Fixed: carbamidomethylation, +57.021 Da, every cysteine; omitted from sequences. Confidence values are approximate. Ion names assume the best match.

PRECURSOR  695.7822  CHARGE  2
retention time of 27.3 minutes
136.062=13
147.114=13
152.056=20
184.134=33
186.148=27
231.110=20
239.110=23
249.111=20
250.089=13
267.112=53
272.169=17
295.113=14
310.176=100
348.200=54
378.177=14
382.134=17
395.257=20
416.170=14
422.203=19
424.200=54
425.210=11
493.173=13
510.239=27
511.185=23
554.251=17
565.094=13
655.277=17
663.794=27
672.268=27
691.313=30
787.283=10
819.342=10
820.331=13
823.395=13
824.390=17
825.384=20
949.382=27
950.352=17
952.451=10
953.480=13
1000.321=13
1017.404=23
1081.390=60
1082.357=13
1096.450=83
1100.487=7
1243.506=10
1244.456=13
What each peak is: y1 at 147.11, y2 at 310.18, y3 at 425.21, y4 at 554.25, y5 at 691.31, y6 at 820.33, y7 at 949.38, y8 at 1096.45, y9 at 1243.51, b2 at 295.11, b8 at 1081.39, b9 at 1244.46, a2 at 267.11, int. HED at 382.13
Top hit: M[Oxidation]FFEEHEDYK, probability 0.99
PTMs: oxidation on M1 | Calculated monoisotopic mass: 1389.5547 Da | Mass error: -3.5 ppm | Intensity explained: 41% | Bond coverage: 9 of 9 | Measured neutral mass: 1389.550 Da | Residues whose order the peaks leave open: none

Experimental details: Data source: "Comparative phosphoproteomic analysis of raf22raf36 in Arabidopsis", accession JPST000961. Material from Arabidopsis thaliana was analysed. Enzyme used for proteolysis: trypsin. Instrument used: TripleTOF 5600.